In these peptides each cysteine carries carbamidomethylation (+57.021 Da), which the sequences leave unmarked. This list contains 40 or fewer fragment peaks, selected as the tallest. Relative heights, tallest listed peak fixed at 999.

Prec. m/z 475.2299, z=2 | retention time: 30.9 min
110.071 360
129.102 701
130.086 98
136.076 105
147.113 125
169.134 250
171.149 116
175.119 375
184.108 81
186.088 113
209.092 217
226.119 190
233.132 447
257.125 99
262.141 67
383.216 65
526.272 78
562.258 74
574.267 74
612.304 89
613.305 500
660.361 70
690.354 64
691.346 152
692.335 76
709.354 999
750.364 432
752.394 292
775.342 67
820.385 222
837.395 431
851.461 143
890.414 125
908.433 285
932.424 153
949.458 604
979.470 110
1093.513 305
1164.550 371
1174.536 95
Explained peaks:
175.119,y1
775.342,b7
949.458,precursor
Sequence: RMSVGEDR, probability 0.60 or none of these, probability 0.40
Observed mass: 948.445 Da

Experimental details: Digestion of the proteins employed trypsin. Spectra were acquired on Orbitrap Exploris 480.